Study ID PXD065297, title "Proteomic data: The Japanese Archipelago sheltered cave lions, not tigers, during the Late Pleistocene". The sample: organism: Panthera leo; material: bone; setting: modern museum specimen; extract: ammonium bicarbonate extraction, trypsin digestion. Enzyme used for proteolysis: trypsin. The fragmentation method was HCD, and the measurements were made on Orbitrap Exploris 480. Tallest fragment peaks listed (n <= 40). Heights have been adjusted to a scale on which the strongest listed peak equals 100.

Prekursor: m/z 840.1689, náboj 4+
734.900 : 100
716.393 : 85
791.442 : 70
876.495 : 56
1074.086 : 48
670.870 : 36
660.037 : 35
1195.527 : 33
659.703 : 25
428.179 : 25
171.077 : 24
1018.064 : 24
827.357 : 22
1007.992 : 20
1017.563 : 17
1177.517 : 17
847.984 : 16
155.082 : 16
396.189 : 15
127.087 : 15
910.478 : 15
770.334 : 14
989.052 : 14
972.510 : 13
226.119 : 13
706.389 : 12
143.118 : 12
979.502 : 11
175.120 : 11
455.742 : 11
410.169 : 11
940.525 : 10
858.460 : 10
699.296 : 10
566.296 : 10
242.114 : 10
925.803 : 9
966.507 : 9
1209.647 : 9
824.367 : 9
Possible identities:
  GPSGEP[Oxidation]GTAGP[Oxidation]P[Oxidation]GTP[Oxidation]GPQGLLGAP[Oxidation]GILGLP[Oxidation]GSRGER (40%)
Observed mass: 3356.646 Da
Ion assignments: 175.120 -> y_1+, 670.870 -> y_13++, 706.389 -> y_14++, 734.900 -> y_15++, 791.442 -> y_16++, 847.984 -> y_17++, 876.495 -> y_18++, 940.525 -> y_19++, 989.052 -> y_20++, 659.703 -> y_20+++, 1017.563 -> y_21++, 1074.086 -> y_22++, 716.393 -> y_22+++, 1209.647 -> y_25++, 155.082 -> b_2+, 242.114 -> b_3+, 428.179 -> b_5+, 699.296 -> b_8+, 770.334 -> b_9+, 827.357 -> b_10+, 410.169 -> b_5-H2O+, 127.087 -> a_2+, 171.077 -> P[Oxidation]G internal, 226.119 -> PQ internal, 396.189 -> P[Oxidation]GPQ internal, 566.296 -> P[Oxidation]GPQGL internal, 660.037 -> y_20+++ isotope, 1018.064 -> y_21++ isotope